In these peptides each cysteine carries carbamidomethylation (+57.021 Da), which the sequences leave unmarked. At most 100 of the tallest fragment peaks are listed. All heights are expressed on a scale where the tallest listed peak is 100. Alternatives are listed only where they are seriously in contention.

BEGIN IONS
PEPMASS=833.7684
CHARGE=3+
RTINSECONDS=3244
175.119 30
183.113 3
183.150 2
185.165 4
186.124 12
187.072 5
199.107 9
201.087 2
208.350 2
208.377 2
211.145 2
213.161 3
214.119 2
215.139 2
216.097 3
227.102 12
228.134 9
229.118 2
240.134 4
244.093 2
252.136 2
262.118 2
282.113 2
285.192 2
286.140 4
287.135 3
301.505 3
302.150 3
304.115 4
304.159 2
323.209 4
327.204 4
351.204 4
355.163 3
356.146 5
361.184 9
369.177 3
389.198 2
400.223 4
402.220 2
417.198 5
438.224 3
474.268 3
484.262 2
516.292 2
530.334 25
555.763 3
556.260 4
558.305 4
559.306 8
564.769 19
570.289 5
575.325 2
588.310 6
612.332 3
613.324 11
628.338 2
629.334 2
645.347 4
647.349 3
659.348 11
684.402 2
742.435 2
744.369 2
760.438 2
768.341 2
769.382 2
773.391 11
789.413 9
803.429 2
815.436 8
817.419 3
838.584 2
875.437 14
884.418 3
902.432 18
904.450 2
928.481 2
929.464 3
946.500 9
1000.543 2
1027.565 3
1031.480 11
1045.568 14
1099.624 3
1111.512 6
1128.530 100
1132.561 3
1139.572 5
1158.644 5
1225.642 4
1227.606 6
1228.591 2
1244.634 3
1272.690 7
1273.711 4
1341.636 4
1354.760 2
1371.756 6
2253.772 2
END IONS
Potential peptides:
#1 GKVFNTLGEVLNVPEENANIGER, 99%
Modifications: none; Formula: C108H175N31O37; Calculated mass: 2498.2765 Da; Precursor mass error: +2.7 ppm; Cleavages seen: 18 of 22; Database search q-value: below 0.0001; Precursor neutral mass: 2498.283 Da; Residues the ladder does not order: G1-K2, F4-T6, G8-E9
Assignments: 1128.530 y10; 175.119 y1; 564.769 y10++; 902.432 y8; 1045.568 b10; 186.124 b2; 227.102 internal PE; 659.348 y6; 1031.480 y9; 773.391 y7; 199.107 internal PE-CO; 361.184 y3; 946.500 b9; 228.134 internal LN; 1272.690 b12; 1227.606 y11; 1371.756 b13; 1111.512 y10-NH3; 588.310 y5; 356.146 internal PEE; 1158.644 b11; 187.072 internal GE; 185.165 internal VL-CO; 327.204 internal VLN; 556.260 y10-NH3++; 1341.636 y12; 286.140 internal GEV; 400.223 b8-H2O++; 884.418 y8-H2O; 287.135 y2-NH3; 213.161 internal VL; 474.268 y4; 555.763 y10-H2O++; 929.464 b9-NH3; 1027.565 b10-H2O; 216.097 internal NT; 647.349 b6; 214.119 internal NV; 629.334 b6-H2O; 244.093 internal EN; 229.118 internal EV; 285.192 b3; 760.438 b7; 628.338 b12-NH3++; 215.139 internal TL; 304.159 y2; 928.481 b9-H2O; 262.118 internal FN

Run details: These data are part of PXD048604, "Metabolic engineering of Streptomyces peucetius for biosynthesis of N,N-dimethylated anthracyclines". The biological source of the sample is Streptomyces peucetius subsp. caesius. Proteolysis: trypsin. The instrument in this experiment was Q Exactive HF; ions were fragmented by HCD.